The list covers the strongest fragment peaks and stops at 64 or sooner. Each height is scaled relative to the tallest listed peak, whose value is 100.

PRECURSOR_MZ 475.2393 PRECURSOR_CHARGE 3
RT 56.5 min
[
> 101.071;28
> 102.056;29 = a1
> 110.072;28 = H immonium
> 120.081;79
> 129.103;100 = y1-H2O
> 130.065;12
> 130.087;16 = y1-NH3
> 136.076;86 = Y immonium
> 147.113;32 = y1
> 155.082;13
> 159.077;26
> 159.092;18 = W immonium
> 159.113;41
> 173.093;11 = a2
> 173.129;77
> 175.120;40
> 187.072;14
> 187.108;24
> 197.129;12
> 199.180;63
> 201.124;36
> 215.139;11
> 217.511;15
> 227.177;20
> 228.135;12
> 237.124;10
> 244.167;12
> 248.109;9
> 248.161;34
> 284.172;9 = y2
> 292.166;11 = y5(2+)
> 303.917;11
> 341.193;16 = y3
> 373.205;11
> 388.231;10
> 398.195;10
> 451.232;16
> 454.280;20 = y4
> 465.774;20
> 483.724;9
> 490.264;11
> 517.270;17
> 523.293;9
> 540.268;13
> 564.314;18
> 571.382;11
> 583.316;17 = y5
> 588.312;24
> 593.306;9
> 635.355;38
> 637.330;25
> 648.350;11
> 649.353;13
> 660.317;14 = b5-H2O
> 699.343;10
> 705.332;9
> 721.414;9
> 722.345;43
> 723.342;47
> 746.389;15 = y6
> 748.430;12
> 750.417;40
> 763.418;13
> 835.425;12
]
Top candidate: EAYKWYELGHK
Certainty: 99%
Lower-ranked matches: -
Formula: C68H94N16O18 | Precursor mass error: +2.0 ppm | Matched intensity: 28% | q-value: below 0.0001 | Order taken from the database: E1-W5

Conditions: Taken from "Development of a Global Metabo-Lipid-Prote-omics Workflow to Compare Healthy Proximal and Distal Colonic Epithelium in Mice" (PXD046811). The sample comes from Mus musculus. Sample details: genotype: wild type; health: healthy. The peptides result from digestion with trypsin. Instrument = Q Exactive HF-X; fragmentation = HCD.